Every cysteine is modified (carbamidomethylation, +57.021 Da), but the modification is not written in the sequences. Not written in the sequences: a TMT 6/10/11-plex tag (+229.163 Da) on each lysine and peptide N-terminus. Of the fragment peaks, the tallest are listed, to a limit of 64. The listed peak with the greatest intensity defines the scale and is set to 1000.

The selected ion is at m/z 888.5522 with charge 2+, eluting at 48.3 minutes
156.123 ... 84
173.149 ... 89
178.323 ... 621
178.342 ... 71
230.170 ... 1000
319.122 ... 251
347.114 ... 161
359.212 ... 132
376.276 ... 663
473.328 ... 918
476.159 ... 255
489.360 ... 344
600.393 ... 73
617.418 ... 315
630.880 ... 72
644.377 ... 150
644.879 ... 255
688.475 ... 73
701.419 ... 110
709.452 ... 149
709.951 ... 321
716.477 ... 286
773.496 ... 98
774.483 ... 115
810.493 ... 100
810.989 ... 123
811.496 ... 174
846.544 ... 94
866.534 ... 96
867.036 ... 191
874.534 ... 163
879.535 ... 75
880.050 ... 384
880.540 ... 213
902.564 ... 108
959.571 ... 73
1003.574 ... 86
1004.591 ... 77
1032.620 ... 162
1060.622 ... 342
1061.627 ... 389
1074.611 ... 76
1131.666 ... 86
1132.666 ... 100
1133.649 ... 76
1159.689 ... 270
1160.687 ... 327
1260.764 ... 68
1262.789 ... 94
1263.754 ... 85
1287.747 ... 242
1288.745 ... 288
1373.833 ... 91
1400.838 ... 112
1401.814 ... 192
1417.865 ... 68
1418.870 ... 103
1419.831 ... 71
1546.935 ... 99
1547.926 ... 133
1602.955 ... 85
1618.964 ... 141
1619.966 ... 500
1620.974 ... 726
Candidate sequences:
1) EKGTWVQLK, 99%
Modified residues: only the fixed ones
Chemical formula: C74[13C]12H141N16[15N]3O20
Intensity explained: 46%
Backbone bonds with an ion: 8 of 8
Matched peaks:
m/z 230.170: whole tag
m/z 359.212: b1
m/z 376.276: y1
m/z 489.360: y2
m/z 600.393: y3-NH3
m/z 617.418: y3
m/z 644.377: b7^2
m/z 688.475: a2
m/z 709.452: y8^2
m/z 716.477: b2
m/z 773.496: b3
m/z 846.544: a4
m/z 874.534: b4
m/z 880.050: prec-NH3^2
m/z 902.564: y5
m/z 1032.620: a5
m/z 1060.622: b5
m/z 1061.627: b5+i
m/z 1159.689: b6
m/z 1160.687: b6+i
m/z 1287.747: b7
m/z 1288.745: b7+i
m/z 1400.838: b8

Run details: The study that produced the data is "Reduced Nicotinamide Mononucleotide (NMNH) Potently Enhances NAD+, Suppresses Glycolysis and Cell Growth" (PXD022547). Sample organism: Homo sapiens. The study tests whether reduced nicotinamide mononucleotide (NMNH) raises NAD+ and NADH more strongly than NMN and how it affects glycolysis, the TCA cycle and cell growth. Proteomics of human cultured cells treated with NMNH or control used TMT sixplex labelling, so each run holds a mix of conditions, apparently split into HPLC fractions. Sample details: material: cultured cells. Digestion enzyme: trypsin. Peptides were fragmented with HCD and the spectra were recorded on Orbitrap Fusion Lumos.